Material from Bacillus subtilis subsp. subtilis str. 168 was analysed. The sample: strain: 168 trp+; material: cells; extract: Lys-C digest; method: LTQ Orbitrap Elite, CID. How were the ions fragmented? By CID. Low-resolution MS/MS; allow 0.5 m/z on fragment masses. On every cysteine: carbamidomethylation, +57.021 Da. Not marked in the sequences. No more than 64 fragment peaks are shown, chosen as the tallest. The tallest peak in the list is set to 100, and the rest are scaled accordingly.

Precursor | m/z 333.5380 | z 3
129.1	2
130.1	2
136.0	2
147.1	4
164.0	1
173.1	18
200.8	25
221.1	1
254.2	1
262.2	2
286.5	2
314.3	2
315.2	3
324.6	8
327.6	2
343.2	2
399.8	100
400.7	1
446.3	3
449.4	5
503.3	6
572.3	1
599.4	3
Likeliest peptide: TVIIGDPRK (99%)
Mods: none | Molecular formula: C44H79N13O13 | Mass error: +0.1 ppm | Bonds covered: 6 of 8 | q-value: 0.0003 | Taxon: Bacillus subtilis | Order taken from the database: G5-D6, P7-R8
What each peak is: 130.1 y1-NH3, 147.1 y1, 173.1 a2, 200.8 y3(2+), 327.6 precursor-H2O(3+), 343.2 y6(2+), 399.8 y7(2+), 449.4 y8(2+), 572.3 y5, 599.4 b6